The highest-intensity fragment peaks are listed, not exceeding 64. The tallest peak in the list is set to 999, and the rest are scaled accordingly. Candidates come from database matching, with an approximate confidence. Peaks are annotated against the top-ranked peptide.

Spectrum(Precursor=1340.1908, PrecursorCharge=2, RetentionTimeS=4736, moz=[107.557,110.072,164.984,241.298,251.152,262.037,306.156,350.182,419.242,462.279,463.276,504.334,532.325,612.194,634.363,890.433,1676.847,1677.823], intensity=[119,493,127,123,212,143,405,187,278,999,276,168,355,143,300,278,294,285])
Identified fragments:
immonium H	110.072
int(HL)	251.152
b3	306.156
b4	419.242
y4	462.279
a5	504.334
b5	532.325
y6	634.363
b8	890.433
y16	1676.847
Candidate peptides:
#1 PAHLLQDDISSSYTTTTTITAPPSR(+6) [0.90]
Mods: a heavy SILAC label on R25 | Formula: C109[13C]6H185N31O42 | Matched intensity: 73% | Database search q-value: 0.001 | Protein match: Stearoyl-CoA desaturase (SCD, O00767) | Position in protein: 2-26 | Taxon: Homo sapiens | Observed mass: 2678.367 Da

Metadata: The biological material was derived from Homo sapiens. Sample conditions: strain: SNU-16; material: cells; health: stomach cancer; fraction: fraction 6. Proteins were digested with trypsin. The fragmentation method was HCD, and the measurements were made on Q Exactive.